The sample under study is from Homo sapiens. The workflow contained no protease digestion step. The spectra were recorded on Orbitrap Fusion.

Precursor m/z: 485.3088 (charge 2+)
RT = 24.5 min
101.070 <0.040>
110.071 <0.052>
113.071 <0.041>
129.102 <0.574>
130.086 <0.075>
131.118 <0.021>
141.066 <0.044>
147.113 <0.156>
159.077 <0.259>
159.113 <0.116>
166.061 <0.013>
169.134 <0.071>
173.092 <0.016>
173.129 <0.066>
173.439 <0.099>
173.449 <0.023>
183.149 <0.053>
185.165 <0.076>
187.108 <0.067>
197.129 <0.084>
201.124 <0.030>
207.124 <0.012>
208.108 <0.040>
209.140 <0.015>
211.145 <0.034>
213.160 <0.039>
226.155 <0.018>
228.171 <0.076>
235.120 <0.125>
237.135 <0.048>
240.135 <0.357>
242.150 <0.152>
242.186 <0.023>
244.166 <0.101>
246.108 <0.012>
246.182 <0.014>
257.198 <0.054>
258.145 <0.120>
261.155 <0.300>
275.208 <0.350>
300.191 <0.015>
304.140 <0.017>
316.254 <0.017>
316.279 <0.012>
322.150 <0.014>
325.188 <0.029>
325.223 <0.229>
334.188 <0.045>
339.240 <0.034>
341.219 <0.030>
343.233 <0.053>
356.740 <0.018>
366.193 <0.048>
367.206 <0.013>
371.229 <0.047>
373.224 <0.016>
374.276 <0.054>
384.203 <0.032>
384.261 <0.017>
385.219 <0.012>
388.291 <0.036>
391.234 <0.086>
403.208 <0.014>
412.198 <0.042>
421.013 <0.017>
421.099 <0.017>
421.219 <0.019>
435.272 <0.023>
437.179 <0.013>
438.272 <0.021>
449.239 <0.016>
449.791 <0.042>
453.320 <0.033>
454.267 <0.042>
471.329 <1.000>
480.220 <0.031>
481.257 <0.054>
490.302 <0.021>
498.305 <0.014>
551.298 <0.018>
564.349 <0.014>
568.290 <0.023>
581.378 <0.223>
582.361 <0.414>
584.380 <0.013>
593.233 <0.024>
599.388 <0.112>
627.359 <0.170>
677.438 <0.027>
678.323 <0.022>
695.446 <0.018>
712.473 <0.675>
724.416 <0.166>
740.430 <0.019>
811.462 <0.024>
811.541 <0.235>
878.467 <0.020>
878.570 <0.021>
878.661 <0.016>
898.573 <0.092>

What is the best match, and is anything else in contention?
ASVLQPVKK
Confidence: firm
Could also be: none

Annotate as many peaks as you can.
y1 (147.11), y2 (275.21), y3 (374.28), y4 (471.33), y5 (599.39), y6 (712.47), y6^2 (356.74), y7 (811.54), y8 (898.57), y8^2 (449.79), b2 (159.08), b3 (258.15), b4 (371.23), y1-H2O (129.10), y1-NH3 (130.09), y2-H2O (257.20), y4-H2O (453.32), y5-NH3 (582.36), y6-NH3 (695.45), b2-H2O (141.07), b3-H2O (240.14), a4 (343.23), SV-CO internal (159.11), PV-CO internal (169.13), VL-CO internal (185.17), SV internal (187.11), PV internal (197.13), VL internal (213.16), VK internal (228.17), LQ internal (242.15), SVL internal (300.19), QPV internal (325.19), PVK internal (325.22), VLQ internal (341.22), VLQP internal (438.27), Q immonium (101.07)

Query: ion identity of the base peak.
For m/z 471.329, the assignment is y4: the last 4 residues (PVKK), charge 1+.

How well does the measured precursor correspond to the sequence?
theoretical_mz=485.3082; error=+1.2 ppm.

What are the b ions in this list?
b2, b3 and b4.